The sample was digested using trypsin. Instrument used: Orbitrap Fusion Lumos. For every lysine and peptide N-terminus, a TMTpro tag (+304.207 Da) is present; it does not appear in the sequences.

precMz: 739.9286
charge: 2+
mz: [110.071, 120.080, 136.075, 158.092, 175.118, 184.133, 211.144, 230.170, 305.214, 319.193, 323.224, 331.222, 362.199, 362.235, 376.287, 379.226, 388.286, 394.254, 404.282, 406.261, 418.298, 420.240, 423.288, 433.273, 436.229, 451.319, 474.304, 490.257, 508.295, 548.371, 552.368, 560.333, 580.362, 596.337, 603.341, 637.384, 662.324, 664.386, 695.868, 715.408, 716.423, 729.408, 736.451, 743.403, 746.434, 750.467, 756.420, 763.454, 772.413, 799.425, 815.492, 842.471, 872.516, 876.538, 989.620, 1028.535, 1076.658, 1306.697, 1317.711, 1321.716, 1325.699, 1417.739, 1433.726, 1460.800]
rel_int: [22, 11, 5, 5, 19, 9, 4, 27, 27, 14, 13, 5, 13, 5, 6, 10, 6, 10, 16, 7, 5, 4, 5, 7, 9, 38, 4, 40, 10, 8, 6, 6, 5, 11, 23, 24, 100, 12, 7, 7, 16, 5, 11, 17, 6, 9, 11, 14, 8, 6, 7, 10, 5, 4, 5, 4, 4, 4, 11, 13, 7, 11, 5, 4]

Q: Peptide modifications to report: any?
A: Yes, namely oxidation to kynurenine on W2.

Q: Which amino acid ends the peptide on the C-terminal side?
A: K, lysine.

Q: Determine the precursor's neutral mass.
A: Take the m/z, subtract 1.00728, multiply what remains by 2, and you get 1477.843 Da.

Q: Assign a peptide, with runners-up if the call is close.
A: TW[+3.9949]FVGEK - 0.90

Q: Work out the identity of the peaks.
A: 120.080: immonium F | 305.214: cleaved tag | 406.261: b1 | 451.319: y1 | 580.362: y2 | 596.337: b2 | 637.384: y3 | 715.408: a3 | 736.451: y4 | 743.403: b3 | 842.471: b4 | 1028.535: b6

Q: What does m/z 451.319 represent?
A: Ion y1 is the peak at m/z 451.319: the last residue (K), charge 1+.

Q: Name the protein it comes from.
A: Glutathione S-transferase Mu 4 (Gstm4, Q8R5I6), residues 146 to 152.

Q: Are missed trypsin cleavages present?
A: None were missed.

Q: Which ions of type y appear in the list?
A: y1, y2, y3 and y4.